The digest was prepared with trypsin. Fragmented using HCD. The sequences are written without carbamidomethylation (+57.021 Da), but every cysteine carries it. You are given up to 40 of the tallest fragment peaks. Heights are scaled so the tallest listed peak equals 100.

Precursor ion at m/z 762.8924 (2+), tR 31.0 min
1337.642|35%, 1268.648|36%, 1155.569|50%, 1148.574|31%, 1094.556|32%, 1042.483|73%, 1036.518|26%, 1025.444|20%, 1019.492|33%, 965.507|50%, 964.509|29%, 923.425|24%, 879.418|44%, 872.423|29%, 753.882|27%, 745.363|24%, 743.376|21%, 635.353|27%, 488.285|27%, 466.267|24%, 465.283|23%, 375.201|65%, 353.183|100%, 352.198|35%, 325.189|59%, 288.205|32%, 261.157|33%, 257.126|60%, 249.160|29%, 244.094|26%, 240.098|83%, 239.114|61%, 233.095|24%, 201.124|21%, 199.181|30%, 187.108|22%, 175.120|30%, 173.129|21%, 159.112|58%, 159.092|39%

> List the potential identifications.
QQILYDEFINNK, 99%

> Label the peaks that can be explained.
b3-NH3 353.183 | b2-NH3 240.098 | y8 1042.483 | y3 375.201 | b2-H2O 239.114 | b2 257.126 | y9 1155.569 | y7 879.418 | y10 1268.648 | b3-H2O 352.198 | y2 261.157 | b8-H2O 1019.492 | b7-H2O 872.423 | p-H2O++ 753.882 | y4 488.285 | y5 635.353 | b4-NH3 466.267 | b4-H2O 465.283 | b6-H2O 743.376 | y8-NH3 1025.444